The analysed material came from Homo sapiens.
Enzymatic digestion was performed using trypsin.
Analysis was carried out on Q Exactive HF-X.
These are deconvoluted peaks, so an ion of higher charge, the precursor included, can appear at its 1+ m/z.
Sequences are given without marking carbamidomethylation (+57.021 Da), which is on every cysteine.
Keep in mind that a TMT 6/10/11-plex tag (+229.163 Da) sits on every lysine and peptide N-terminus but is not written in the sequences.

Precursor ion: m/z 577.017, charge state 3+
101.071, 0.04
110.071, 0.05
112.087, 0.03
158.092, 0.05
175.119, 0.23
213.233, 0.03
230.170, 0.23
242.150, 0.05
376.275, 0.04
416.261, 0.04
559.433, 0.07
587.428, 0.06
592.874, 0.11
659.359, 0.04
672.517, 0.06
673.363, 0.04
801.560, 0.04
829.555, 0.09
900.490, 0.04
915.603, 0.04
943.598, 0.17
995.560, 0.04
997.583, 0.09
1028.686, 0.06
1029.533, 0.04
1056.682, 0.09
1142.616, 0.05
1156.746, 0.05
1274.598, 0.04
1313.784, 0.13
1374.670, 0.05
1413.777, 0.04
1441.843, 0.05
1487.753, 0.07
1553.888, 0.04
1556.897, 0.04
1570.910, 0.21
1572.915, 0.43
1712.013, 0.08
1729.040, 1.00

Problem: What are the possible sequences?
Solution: KIENLQEQLR (prob. 0.99)

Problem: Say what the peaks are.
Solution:
101.071: imm(Q)
112.087: imm(R-17)
158.092: y1-17
175.119: y1
230.170: tag ion
416.261: y3
559.433: a1
587.428: b1
592.874: b6^2
672.517: a2
673.363: y5
801.560: a3
829.555: b3
900.490: y7
915.603: a4
943.598: b4
1028.686: a5
1029.533: y8
1056.682: b5
1142.616: y9
1313.784: b7
1441.843: b8
1729.040: p

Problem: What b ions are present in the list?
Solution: b1, b3, b4, b5, b6, b7 and b8.

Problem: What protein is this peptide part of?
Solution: ERC protein 2 (ERC2, O15083), residues 547 to 556 (shared; other genes: 1).